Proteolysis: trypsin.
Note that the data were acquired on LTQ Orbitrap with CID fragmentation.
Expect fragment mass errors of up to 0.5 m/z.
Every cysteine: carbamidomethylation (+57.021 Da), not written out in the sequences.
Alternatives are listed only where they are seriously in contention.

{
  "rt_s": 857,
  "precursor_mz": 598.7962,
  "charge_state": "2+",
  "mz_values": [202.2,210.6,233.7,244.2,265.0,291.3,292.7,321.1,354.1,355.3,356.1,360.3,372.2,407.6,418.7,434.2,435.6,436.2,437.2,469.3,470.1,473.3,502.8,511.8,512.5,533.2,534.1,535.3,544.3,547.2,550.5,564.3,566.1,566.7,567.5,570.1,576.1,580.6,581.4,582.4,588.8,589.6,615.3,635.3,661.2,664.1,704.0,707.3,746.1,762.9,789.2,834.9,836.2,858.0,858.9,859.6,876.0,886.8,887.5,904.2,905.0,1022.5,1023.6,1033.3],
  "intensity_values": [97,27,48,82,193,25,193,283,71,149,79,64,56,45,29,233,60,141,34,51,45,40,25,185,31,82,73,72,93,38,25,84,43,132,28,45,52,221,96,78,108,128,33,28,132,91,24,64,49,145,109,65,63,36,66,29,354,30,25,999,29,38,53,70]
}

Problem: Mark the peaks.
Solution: {"y2": 233.7, "a2": 265.0, "b2": 292.7, "y3": 321.1, "y4": 434.2, "y5": 533.2, "prec-H2O++": 589.6, "y6": 661.2, "b5": 664.1, "b6-NH3": 746.1, "b6": 762.9, "y7": 789.2, "b7": 876.0, "y8": 904.2, "y8 isotope": 905.0}

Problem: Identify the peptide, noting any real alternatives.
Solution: YEDQQVISSK
Probability correct: 99%
Runners-up: n/a

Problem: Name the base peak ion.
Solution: m/z: 904.2 | Ion: y8 | Description: the last 8 residues (DQQVISSK), charge 1+

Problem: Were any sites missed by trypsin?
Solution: No missed sites.

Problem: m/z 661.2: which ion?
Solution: m/z: 661.2 | Ion: y6 | Description: the last 6 residues (QVISSK), charge 1+

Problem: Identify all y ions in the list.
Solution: y2, y3, y4, y5, y6, y7 and y8.